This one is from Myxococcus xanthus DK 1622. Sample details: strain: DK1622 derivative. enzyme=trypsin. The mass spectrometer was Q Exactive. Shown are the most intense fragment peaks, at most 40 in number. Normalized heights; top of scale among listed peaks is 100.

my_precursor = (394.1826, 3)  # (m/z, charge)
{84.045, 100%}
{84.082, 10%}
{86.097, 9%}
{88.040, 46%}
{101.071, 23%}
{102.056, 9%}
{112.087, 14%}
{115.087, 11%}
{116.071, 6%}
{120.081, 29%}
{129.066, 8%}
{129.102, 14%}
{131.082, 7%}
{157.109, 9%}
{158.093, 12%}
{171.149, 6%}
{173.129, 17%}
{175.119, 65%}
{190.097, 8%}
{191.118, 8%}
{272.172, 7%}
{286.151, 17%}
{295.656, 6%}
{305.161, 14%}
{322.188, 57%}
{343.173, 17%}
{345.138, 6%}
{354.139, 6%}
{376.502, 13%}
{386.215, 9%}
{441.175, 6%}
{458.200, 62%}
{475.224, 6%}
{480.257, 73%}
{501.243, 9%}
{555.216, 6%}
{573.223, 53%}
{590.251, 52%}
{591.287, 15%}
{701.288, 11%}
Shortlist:
1. REGDDQSAFR, probability 0.99
PTMs: none
Molecular formula: C47H73N17O19
Error: -0.8 ppm
Explained intensity: 75%
Cleavages seen: 7 of 9
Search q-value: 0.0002
Protein: Uncharacterized protein (MXAN_1372, Q1DCJ4)
Position in protein: 75-84
Protein's organism: Myxococcus xanthus
Order taken from the database: R1-E2, S7-A8
Annotated peaks: 84.045 imm E-18, 88.040 imm D, 101.071 imm Q, 102.056 imm E, 112.087 imm R-17, 120.081 imm F, 157.109 y1-18, 158.093 y1-17, 175.119 y1, 286.151 b2, 295.656 y5-18^2+, 305.161 y2-17, 322.188 y2, 343.173 b3, 441.175 b4-17, 458.200 b4, 480.257 y4, 555.216 b5-18, 573.223 b5, 591.287 y5-17, 701.288 b6